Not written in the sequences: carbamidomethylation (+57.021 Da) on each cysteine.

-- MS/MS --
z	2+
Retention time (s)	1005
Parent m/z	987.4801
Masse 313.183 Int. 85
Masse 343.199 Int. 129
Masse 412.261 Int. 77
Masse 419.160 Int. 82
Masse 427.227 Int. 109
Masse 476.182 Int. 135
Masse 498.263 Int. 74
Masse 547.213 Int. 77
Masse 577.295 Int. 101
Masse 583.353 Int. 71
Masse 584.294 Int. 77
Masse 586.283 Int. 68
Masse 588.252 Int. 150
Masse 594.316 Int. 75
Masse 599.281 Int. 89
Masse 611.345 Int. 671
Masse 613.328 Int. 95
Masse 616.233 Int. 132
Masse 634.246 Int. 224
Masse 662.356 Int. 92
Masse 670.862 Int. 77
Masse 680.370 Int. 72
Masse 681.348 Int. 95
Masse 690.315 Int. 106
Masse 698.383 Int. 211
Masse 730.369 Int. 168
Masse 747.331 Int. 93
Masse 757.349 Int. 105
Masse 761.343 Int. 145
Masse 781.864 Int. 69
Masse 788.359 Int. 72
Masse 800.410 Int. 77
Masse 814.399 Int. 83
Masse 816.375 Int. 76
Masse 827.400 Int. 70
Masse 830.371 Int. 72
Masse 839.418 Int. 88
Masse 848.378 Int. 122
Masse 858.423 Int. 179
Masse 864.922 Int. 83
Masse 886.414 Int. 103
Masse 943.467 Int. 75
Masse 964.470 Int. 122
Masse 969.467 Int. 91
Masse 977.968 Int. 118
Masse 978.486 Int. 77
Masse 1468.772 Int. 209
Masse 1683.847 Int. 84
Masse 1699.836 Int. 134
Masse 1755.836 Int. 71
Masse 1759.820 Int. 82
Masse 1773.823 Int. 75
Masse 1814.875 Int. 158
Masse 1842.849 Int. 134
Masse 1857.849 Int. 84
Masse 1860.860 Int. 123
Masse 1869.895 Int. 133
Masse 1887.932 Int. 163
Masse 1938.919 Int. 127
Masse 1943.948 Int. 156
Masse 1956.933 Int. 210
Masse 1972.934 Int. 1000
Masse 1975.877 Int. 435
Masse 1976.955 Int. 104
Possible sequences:
1. AQLNAISGTGNVTVQMADPS (strong)
Mods: none | Precursor error: -3.4 ppm | Share of listed intensity explained: 21% | Source protein: Putative outer membrane protein pmp21 (AMLFYP55_01168, A0A6N2UZ74) | Precursor neutral mass: 1972.946 Da | Specificity: one end was not made by the enzyme | Order not fixed by the main ion series: A1-L3, G8-V12, V14-S20
Fragment matches: b3 at 313.183, b4 at 427.227, b5 at 498.263, a6 at 583.353, b6-NH3 at 594.316, b6 at 611.345, b7-H2O at 680.370, b7-NH3 at 681.348, b7 at 698.383, y7 at 747.331, y8-H2O at 830.371, b9-NH3 at 839.418, y8 at 848.378

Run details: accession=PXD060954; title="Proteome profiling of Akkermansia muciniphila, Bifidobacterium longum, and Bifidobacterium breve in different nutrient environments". The sample was prepared from Akkermansia muciniphila ATCC BAA-835. Conditions of this sample: strain: ATCC BAA-835; treatment: monoculture; medium: BHI base medium; material: cell pellet; time: 24 h. For digestion, trypsin was used. The spectra were recorded on timsTOF Pro.